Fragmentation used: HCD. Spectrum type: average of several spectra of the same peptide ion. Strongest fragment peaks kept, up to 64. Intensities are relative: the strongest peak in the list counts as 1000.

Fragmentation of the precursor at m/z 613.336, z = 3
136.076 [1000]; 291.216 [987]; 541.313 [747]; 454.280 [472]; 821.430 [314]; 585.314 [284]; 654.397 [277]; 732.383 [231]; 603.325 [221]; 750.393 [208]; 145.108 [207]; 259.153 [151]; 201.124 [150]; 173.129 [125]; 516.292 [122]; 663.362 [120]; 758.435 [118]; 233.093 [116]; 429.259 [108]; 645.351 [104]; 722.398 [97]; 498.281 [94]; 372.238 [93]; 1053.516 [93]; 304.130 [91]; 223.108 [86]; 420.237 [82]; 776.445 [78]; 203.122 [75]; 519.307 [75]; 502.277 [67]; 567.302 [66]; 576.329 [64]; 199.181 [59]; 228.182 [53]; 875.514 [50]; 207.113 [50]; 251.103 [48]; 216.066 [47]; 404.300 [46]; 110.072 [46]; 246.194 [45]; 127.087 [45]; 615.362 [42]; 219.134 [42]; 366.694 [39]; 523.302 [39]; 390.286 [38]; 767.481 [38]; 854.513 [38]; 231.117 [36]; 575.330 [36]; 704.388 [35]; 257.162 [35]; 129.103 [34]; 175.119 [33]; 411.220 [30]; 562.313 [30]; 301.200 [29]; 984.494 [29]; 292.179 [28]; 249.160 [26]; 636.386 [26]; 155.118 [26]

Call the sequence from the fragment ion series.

In neutral form, the 3+ precursor at m/z 613.336 has a mass of 1836.986 Da.

Starting from water plus a proton (19.018), the y series reads from the C-terminus:
y1 291.216: +272.198 = K(+144.10)
y2 454.280: +163.064 = Y
y3 541.313: +87.033 = S
y4 654.397: +113.084 = L/I
y5 767.481: +113.084 = L/I
y6 854.513: +87.032 = S
From the last y ion to the intact peptide (MH+): 983.48 = residues left unassigned

b-ion series, N-terminus onward, starting at 1.007 (a proton):
b1 259.153: +258.146 = N with the terminal +144.10
b2 372.238: +113.085 = L/I
b3 429.259: +57.021 = G
b4 516.292: +87.033 = S
b5 603.325: +87.033 = S
b6 750.393: +147.068 = F
b7 821.430: +71.037 = A
b8 984.494: +163.064 = Y

Matched peptide: [+144.1021]-NLGSSFAYSLISYK[+144.1021]. Calculated mass: 1836.987 Da. Telling L from I takes more than these masses.

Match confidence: 99%
Peak annotations: [(291.22, "y(1)"), (454.28, "y(2)"), (541.31, "y(3)"), (654.40, "y(4)"), (767.48, "y(5)"), (854.51, "y(6)"), (259.15, "b(1)"), (372.24, "b(2)"), (429.26, "b(3)"), (516.29, "b(4)"), (603.33, "b(5)"), (750.39, "b(6)"), (821.43, "b(7)"), (984.49, "b(8)"), (523.30, "y(3)-H2O"), (636.39, "y(4)-H2O"), (498.28, "b(4)-H2O"), (585.31, "b(5)-H2O"), (732.38, "b(6)-H2O"), (1053.52, "b(9)-H2O"), (575.33, "a(5)"), (722.40, "a(6)"), (173.13, "internal SL-CO"), (201.12, "internal SL"), (223.11, "internal YS-CO"), (233.09, "internal YS-H2O"), (251.10, "internal YS"), (136.08, "Y immonium"), (145.11, "whole tag")]